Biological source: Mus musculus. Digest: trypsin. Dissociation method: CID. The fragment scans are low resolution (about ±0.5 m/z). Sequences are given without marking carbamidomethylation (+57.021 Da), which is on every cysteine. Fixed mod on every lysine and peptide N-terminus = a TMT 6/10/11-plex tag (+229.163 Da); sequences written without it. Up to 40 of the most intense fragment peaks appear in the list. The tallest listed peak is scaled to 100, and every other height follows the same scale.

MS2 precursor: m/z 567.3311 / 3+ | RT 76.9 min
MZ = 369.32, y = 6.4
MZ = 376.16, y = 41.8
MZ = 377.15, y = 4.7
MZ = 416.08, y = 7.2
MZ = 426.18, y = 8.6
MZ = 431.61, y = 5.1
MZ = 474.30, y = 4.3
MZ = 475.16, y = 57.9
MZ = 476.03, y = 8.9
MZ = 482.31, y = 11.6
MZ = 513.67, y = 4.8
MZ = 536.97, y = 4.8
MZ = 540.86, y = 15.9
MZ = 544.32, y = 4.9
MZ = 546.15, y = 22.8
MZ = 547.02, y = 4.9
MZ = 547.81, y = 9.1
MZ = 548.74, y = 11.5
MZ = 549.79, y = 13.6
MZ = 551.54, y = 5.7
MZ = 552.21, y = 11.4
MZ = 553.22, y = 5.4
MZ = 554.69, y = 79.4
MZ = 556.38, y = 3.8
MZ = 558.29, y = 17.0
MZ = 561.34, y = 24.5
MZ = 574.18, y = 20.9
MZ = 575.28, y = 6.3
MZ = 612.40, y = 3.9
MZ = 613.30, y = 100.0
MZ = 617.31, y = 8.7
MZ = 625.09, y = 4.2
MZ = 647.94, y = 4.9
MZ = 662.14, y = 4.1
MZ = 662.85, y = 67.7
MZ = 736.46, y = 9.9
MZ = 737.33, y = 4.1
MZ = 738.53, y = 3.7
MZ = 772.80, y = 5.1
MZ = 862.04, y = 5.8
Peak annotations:
- y1, 376.16
- y2, 475.16
- y3, 574.18
- b5 2+, 431.61
- b6 2+, 482.31
- b8 2+, 613.30
- b9 2+, 662.85
- b7-H2O 2+, 554.69
- precursor-H2O 3+, 561.34
- y1 isotope, 377.15
- y2 isotope, 476.03
- y3 isotope, 575.28
Sequence: QQYNVTYVVK [99%]
Precursor mass error: +0.2 ppm
Share of listed intensity explained: 66%
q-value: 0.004
From protein: Filamin-B (Flnb, Q80X90)
Residues: 2567-2576
Precursor neutral mass: 1698.971 Da
Residues whose order the peaks leave open: Q1-V5